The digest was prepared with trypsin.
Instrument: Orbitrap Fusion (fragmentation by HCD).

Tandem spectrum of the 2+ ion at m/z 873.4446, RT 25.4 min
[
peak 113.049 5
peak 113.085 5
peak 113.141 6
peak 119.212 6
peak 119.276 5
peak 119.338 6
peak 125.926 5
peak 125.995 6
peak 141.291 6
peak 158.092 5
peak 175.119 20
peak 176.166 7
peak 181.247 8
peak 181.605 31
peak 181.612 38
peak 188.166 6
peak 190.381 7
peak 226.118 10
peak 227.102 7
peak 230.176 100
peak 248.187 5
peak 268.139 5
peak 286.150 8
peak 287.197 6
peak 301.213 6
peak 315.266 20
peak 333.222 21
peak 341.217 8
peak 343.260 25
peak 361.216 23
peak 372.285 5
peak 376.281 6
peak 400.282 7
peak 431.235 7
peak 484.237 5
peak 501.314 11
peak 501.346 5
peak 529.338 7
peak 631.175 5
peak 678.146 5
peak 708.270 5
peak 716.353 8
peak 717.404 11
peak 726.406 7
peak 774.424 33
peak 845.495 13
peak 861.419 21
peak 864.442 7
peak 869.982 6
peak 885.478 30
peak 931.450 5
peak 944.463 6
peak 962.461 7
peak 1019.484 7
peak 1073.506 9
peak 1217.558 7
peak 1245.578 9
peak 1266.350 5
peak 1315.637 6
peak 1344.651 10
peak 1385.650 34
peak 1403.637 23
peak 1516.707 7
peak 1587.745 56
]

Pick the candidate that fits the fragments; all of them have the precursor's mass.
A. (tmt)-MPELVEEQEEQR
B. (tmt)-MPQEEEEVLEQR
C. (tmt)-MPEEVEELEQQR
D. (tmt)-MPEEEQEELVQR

C = (tmt)-MPEEVEELEQQR. Totals of matched b and y ions: 3 for A, 3 for B, 9 for C and 4 for D.

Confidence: secure, 99%
Fragment matches: 158.092 is y1-NH3, 175.119 is y1, 286.150 is y2-NH3, 333.222 is a1, 361.216 is b1, 431.235 is y3, 716.353 is b4, 864.442 is parent-H2O++, 931.450 is y7, 944.463 is b6, 1073.506 is b7, 1315.637 is b9, 1385.650 is y11